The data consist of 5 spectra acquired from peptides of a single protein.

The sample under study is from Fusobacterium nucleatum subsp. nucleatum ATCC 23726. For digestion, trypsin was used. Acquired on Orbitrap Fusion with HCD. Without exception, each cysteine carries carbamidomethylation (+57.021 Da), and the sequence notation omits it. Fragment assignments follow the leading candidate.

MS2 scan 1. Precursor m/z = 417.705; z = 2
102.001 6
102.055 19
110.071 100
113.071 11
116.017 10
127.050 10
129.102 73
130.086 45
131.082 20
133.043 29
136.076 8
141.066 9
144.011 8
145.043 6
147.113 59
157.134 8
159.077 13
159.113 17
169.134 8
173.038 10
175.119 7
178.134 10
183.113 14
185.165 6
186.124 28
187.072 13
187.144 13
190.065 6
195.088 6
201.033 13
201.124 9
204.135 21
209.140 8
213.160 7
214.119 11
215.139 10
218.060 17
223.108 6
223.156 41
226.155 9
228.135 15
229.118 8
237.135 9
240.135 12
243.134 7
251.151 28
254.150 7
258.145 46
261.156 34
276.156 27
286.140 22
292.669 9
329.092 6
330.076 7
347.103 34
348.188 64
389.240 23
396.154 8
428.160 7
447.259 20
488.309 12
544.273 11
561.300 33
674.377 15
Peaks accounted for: 147.113 -> y1 +K | 276.156 -> y2 +E | 389.240 -> y3 +L | 488.309 -> y4 +V | 674.377 -> y6 +GE | 218.060 -> b2 +CG | 347.103 -> b3 +E | 129.102 -> y1-H2O | 130.086 -> y1-NH3 | 258.145 -> y2-H2O | 329.092 -> b3-H2O | 428.160 -> b4-H2O | 133.043 -> a1 | 190.065 -> a2 | 286.140 -> internal GEV | 102.055 -> imm E
Likeliest peptide: CGEVLEK (99%)

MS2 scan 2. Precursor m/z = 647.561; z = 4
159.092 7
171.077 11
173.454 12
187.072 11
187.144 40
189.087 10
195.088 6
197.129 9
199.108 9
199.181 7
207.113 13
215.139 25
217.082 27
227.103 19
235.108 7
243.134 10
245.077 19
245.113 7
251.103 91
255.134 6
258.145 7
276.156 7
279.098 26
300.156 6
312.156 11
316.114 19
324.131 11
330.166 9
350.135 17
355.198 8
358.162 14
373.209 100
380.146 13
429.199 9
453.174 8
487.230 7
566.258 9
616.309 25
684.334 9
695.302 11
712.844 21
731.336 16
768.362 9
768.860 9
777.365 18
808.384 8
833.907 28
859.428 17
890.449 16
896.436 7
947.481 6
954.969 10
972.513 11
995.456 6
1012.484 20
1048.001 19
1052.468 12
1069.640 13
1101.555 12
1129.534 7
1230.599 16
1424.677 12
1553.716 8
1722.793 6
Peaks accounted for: 276.156 -> y2 +EK | 373.209 -> y3 +P | 616.309 -> y5 +GW | 731.336 -> y6 +D | 859.428 -> y7 +K | 972.513 -> y8 +I | 1101.555 -> y9 +E | 1230.599 -> y10 +E | 684.334 -> y11++ +H | 1424.677 -> y12 +G | 712.844 -> y12++ | 1553.716 -> y13 +E | 777.365 -> y13++ | 833.907 -> y14++ +L | 890.449 -> y15++ +L | 954.969 -> y16++ +E | 1012.484 -> y17++ +D | 1048.001 -> y18++ +A | 1129.534 -> y19++ +Y | 215.139 -> b2 +IT | 330.166 -> b3 +D | 258.145 -> y2-H2O | 355.198 -> y3-H2O | 768.362 -> y13-H2O++ | 197.129 -> b2-H2O | 312.156 -> b3-H2O | 187.144 -> a2 | 187.072 -> internal AD | 189.087 -> internal TD-CO | 195.088 -> internal GH | 199.108 -> internal PE-CO | 207.113 -> internal YA-CO | 217.082 -> internal TD | 227.103 -> internal PE | 235.108 -> internal YA | 243.134 -> internal EL | 245.077 -> internal DE | 251.103 -> internal DY-CO | 279.098 -> internal DY | 300.156 -> internal LEG | 316.114 -> internal ADE | 324.131 -> internal EGH | 350.135 -> internal DYA | 358.162 -> internal DEL | 380.146 -> internal TDY | 429.199 -> internal ADEL | 453.174 -> internal EGHE | 487.230 -> internal KDGW | 159.092 -> imm W | 768.860 -> y13-H2O++ M+1
Likeliest peptide: ITDYADELLEGHEEIKDGWPEK (99%)

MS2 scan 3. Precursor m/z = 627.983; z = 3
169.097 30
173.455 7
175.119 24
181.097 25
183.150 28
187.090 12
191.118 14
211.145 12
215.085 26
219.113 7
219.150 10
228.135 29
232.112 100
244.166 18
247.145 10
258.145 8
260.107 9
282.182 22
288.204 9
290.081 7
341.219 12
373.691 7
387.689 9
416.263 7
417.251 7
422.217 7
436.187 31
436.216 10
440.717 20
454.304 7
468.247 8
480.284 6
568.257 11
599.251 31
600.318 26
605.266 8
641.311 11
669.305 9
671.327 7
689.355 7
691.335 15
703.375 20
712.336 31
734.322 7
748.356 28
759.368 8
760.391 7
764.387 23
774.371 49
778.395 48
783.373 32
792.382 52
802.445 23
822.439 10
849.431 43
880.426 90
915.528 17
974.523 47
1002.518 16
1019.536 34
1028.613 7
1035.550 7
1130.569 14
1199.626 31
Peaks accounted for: 436.187 -> y3 +CEK | 599.251 -> y4 +Y | 712.336 -> y5 +L | 783.373 -> y6 +A | 880.426 -> y7 +P | 440.717 -> y7++ | 691.335 -> b5 | 792.382 -> b6 +T | 1002.518 -> b8 +PI | 258.145 -> y2-H2O | 774.371 -> b6-H2O | 387.689 -> b6-H2O++ | 436.216 -> b7-H2O++ | 764.387 -> a6 | 974.523 -> a8 | 282.182 -> internal IPA | 734.322 -> internal PALYCE
Likeliest peptide: QRYWGTPIPALYCEK (99%)

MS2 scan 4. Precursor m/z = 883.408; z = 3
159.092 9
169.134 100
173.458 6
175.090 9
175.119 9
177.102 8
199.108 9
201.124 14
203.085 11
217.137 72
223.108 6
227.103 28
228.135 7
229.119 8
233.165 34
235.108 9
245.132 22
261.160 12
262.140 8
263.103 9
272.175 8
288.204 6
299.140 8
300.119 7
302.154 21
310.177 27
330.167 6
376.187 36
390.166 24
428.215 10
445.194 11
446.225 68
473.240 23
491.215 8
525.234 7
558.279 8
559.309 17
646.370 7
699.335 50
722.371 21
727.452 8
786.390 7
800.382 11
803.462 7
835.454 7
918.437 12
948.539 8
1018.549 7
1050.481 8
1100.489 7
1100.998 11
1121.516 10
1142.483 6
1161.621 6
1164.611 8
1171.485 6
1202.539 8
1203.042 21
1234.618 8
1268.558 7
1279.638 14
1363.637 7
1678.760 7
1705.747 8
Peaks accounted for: 310.177 -> y2 +YK | 473.240 -> y3 +Y | 699.335 -> y5 +PE | 800.382 -> y6 +T | 1050.481 -> y8 +SY | 1121.516 -> y9 +A | 1363.637 -> y11 +EI | 1100.489 -> y17++ | 1202.539 -> y19++ +GF | 245.132 -> b2 +LM | 302.154 -> b3 +G | 217.137 -> a2 | 390.166 -> internal PEY | 491.215 -> internal YTPE | 159.092 -> imm W | 1100.998 -> y17++ M+1 | 1203.042 -> y19++ M+1
Likeliest peptide: LMGFSYDWEREIASYTPEYYK (99%)

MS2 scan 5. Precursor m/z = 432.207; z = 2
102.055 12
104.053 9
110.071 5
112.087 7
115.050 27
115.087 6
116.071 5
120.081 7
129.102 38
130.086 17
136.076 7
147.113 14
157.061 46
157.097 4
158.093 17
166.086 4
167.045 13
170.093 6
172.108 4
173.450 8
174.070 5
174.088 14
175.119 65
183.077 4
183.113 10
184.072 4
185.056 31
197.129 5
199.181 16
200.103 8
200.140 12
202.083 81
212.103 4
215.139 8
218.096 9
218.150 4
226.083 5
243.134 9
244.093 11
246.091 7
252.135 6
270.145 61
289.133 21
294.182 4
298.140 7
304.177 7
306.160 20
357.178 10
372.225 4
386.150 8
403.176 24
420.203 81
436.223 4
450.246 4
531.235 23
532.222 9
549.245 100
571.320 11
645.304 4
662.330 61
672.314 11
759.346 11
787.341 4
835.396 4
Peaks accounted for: 175.119 -> y1 +R | 306.160 -> y2 +M | 420.203 -> y3 +N | 549.245 -> y4 +E | 662.330 -> y5 +I | 202.083 -> b2 +SN | 158.093 -> y1-NH3 | 289.133 -> y2-NH3 | 403.176 -> y3-NH3 | 531.235 -> y4-H2O | 532.222 -> y4-NH3 | 645.304 -> y5-NH3 | 759.346 -> y6-NH3 | 184.072 -> b2-H2O | 185.056 -> b2-NH3 | 298.140 -> b3-NH3 | 174.088 -> a2 | 215.139 -> internal IE-CO | 218.096 -> internal NM-CO | 226.083 -> internal EN-H2O | 243.134 -> internal IE | 244.093 -> internal EN | 246.091 -> internal NM | 357.178 -> internal NIE | 102.055 -> imm E | 104.053 -> imm M | 112.087 -> imm R-NH3
Likeliest peptide: SNIENMR (99%)

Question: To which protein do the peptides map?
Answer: Leucine--tRNA ligase (leuS, Q8RIQ3).

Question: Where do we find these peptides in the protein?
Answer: SNIENMR (103-109), LMGFSYDWEREIASYTPEYYK (114-134), ITDYADELLEGHEEIKDGWPEK (196-217), QRYWGTPIPALYCEK (425-439), CGEVLEK (440-446).

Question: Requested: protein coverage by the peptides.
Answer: 8% coverage, from 72 of 859 residues.